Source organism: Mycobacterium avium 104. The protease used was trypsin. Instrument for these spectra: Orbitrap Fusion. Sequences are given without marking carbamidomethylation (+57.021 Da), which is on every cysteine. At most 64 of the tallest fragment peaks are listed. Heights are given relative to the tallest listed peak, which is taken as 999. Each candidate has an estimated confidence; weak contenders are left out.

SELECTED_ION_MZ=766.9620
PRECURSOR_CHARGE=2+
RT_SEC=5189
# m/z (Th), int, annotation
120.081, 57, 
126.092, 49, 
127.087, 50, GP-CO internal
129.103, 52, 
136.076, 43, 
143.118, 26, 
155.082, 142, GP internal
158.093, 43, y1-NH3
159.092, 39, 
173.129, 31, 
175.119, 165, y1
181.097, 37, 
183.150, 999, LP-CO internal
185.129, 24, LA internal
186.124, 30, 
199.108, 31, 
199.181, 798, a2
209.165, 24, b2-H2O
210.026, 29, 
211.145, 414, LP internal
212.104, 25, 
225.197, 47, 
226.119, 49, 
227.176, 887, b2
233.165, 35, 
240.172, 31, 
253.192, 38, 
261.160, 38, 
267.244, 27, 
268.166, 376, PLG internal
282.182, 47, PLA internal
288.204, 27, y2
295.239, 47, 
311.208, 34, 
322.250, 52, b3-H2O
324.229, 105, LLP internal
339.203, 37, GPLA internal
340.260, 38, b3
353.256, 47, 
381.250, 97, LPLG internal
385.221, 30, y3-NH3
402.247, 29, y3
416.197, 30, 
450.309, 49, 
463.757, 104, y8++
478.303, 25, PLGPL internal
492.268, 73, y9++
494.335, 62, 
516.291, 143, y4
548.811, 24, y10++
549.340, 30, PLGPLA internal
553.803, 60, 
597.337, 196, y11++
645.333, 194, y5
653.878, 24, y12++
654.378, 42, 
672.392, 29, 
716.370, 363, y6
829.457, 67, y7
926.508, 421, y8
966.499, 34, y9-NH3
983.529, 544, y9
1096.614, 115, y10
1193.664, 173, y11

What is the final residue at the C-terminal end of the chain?
Arginine, R.

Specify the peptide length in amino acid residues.
14 residues in total.

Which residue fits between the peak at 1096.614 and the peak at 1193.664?
The gap is 97.050, which matches proline (P), residue mass 97.053.

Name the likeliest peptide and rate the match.
LLLPLGPLAENNIR (very strong)

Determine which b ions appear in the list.
b2 and b3.

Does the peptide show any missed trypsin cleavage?
No missed sites.

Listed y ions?
y1, y2, y3, y4, y5, y6, y7, y8, y9, y10, y11 and y12.